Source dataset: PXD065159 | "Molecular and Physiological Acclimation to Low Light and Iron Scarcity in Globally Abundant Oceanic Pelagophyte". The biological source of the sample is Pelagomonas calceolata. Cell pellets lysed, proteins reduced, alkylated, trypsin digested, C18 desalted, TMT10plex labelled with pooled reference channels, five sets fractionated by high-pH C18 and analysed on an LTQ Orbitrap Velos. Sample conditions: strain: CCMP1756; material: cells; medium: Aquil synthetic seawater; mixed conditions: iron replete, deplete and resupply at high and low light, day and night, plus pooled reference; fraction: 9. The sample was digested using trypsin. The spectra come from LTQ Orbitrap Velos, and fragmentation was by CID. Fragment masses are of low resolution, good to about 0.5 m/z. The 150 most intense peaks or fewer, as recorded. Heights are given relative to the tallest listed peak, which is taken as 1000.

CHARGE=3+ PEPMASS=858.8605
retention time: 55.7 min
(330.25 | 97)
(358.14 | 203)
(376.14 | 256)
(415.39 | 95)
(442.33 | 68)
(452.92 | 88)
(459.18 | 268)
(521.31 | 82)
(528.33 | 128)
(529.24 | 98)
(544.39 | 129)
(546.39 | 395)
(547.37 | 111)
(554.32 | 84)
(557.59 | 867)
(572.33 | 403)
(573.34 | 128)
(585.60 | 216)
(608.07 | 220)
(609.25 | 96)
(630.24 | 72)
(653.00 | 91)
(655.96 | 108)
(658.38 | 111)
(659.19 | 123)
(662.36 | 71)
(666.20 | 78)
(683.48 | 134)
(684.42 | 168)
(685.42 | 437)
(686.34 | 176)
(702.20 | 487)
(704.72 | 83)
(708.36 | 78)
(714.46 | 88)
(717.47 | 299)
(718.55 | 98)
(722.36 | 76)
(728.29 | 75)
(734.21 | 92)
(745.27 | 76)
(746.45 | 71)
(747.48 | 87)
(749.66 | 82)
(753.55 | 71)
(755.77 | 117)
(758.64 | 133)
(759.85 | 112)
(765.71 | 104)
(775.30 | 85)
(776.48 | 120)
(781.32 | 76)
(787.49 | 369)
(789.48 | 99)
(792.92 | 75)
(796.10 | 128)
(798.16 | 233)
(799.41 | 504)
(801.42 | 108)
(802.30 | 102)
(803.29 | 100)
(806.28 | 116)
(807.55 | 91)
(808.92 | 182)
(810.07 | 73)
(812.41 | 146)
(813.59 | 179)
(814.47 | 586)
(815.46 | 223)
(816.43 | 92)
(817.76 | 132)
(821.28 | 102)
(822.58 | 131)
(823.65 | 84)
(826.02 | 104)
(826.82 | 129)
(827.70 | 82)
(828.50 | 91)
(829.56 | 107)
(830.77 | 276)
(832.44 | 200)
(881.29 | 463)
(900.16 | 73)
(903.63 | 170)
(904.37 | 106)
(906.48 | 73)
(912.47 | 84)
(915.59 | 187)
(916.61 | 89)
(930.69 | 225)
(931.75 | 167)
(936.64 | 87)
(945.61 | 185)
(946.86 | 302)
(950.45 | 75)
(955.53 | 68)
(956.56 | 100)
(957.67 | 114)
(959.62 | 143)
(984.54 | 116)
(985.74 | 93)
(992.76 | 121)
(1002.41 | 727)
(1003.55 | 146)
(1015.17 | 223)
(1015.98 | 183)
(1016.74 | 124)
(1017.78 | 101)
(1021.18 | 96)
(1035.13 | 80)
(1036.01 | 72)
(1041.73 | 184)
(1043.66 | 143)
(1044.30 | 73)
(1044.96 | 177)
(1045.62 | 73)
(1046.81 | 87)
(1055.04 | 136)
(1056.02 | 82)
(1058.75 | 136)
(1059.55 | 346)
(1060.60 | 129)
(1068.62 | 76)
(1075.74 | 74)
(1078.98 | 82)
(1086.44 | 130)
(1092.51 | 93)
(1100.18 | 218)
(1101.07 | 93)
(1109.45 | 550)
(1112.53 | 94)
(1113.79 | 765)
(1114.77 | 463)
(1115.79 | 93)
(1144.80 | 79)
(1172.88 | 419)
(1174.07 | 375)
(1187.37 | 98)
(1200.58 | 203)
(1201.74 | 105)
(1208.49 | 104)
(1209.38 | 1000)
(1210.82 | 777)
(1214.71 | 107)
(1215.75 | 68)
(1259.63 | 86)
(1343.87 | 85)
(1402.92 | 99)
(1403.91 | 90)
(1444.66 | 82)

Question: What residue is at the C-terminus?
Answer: The residue is lysine (K).

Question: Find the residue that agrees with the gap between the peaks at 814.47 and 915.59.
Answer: Observed difference: 101.12. Matching residue: threonine (T). Residue mass: 101.05.

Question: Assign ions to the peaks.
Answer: a1+ = 330.25 | b1+ or y1-H2O+ = 358.14 | b2+ = 459.18 | y3-H2O+ = 528.33 | a3+ = 544.39 | y3+ = 546.39 | y3+ iso1 = 547.37 | b3-H2O+ or y12+++ = 554.32 | y6++ = 557.59 | b3+ = 572.33 | b3+ iso1 = 573.34 | b10++ = 630.24 | b4+ = 685.42 | b4+ iso1 = 686.34 | y9++ = 702.20 | b12-H2O++ = 722.36 | y10++ = 758.64 | y11++ = 787.49 | b5+ = 814.47 | b5+ iso1 = 815.46 | y12++ = 830.77 | y13++ = 881.29 | y4+ = 903.63 | b6+ = 915.59 | b6+ iso1 = 916.61 | y14++ = 945.61 | b7-H2O+ = 984.54 | y15++ or b7+ = 1002.41 | b15++ = 1015.17 | y5+ = 1016.74 | y5+ iso1 = 1017.78 | b16++ = 1043.66 | y16++ = 1058.75 | b8+ = 1059.55 | b8+ iso1 = 1060.60 | b17++ or y17-H2O++ = 1100.18 | y17++ = 1109.45 | y6+ = 1113.79 | y6+ iso1 = 1114.77 | y7+ = 1214.71 | y7+ iso1 = 1215.75 | b10+ = 1259.63 | y9+ = 1402.92 | y9+ iso1 = 1403.91

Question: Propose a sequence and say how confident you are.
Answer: [TMT6plex]-QTIIETSGISTTPLK[TMT6plex]GLK[TMT6plex], probability 99%